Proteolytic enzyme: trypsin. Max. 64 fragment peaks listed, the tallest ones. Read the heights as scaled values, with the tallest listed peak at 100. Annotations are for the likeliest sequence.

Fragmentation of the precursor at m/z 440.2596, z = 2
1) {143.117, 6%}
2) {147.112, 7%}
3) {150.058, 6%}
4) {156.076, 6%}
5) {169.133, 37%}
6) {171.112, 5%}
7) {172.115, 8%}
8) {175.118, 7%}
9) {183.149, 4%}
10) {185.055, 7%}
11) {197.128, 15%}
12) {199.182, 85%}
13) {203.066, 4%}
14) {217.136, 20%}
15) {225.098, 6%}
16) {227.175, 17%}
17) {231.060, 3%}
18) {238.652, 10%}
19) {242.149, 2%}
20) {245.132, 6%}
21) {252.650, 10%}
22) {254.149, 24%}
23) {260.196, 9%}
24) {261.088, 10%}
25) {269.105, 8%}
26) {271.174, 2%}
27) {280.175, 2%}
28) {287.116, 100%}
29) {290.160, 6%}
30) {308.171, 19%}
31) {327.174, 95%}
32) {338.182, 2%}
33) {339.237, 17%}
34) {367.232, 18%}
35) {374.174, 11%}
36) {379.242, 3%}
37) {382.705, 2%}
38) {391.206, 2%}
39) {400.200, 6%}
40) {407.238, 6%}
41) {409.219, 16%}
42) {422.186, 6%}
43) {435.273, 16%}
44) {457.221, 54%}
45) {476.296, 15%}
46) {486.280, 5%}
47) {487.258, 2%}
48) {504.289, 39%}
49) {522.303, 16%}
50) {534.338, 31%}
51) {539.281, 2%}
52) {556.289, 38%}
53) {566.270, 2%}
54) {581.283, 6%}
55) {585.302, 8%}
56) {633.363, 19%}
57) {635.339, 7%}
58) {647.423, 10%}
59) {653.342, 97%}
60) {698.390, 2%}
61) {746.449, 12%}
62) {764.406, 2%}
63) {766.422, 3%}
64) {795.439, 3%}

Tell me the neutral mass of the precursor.
Using (m/z − 1.00728) × 2, the mass is 878.505 Da.

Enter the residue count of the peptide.
Number of residues: 8.

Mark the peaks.
y1 (150.058), y2 (287.116), y3 (400.200), y4 (457.221), y5 (556.289), y6 (653.342), y6++ (327.174), y7 (766.422), b2 (227.175), y2-H2O (269.105), a2 (199.182), int GI-CO (143.117), int PV-CO (169.133), int GI (171.112), int PV (197.128), int PVG (254.149), int GIH (308.171), int LPVG (367.232), int VGIH (407.238), int PVGIH (504.289)

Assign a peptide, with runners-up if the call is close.
ILPVGIHM, probability 0.99

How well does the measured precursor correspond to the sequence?
The calculated m/z is 440.2597, so the error is -0.2 ppm.

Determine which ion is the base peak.
The signal at m/z 287.116 corresponds to y2, namely the last 2 residues (HM), charge 1+.

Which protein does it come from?
Probable alpha,alpha-trehalose-phosphate synthase [UDP-forming] 11 (TPS11, Q9ZV48), residues 292 to 299 (other genes whose proteins hold it: 8).